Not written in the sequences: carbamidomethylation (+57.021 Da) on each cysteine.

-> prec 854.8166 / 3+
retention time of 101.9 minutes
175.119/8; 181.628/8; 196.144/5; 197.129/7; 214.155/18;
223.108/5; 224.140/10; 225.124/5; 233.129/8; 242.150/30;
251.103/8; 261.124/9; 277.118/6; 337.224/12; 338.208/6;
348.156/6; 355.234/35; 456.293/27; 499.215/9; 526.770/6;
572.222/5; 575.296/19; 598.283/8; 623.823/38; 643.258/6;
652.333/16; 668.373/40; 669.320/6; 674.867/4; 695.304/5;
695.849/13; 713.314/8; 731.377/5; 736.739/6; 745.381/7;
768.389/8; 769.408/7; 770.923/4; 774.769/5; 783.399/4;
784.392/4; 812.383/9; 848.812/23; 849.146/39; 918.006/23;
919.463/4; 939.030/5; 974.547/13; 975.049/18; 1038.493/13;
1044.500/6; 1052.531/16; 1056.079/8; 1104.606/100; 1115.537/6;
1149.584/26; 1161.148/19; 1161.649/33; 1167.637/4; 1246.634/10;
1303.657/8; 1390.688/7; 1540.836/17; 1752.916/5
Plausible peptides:
- QLLPYIGSVRPLVTELDPDAPIR: 90%
PTMs: none; Molecular formula: C117H192N30O34; Precursor error: +2.4 ppm; Matched intensity: 58%; Source protein: Nuclear pore complex protein (Nup107, G3GY25); Protein positions: 314-336; Protein's organism: Cricetulus griseus; Observed mass: 2561.428 Da; Order not shown by the fragments: Q1-L2, G7-L16, P18-D19, A20-I22
Peak labels:
y1: 175.119
a2: 214.155
b2-H2O: 224.140
b2-NH3: 225.124
int. PY-CO: 233.129
b2: 242.150
int. PY: 261.124
b3-H2O: 337.224
b3-NH3: 338.208
b3: 355.234
y4: 456.293
y6: 668.373
y20 3+: 736.739
y7: 783.399
precursor-H2O 3+: 848.812
precursor-NH3 3+: 849.146
y17 2+: 918.006
b17-H2O 2+: 939.030
y18 2+: 974.547
y18 2+ M+1: 975.049
y19 2+: 1056.079
y20 2+: 1104.606
y21 2+: 1161.148
y21 2+ M+1: 1161.649
Likely co-fragmented peptide: SYIEGYVPSQADVAVFEAVSGPPPADLCHALR, 4+, precursor 854.67. Ions: b2 251.103, b6 713.314, b7 812.383, y9 1052.531, y10 1149.584, y11 1246.634, y12 1303.657, y13 1390.688

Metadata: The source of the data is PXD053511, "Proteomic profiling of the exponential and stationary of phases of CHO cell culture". Taxon: Cricetulus griseus. Experimental condition: strain: CHO-K1GS (non-antibody producing); material: cell pellet; medium: CD FortiCHO with 4 mM L-glutamine; treatment: cycloheximide before harvest; dose: 100 µg/ml for 5 min; time: 96 h (exponential phase). Proteins were proteolysed with trypsin. The spectra come from Orbitrap Eclipse, and fragmentation was by HCD.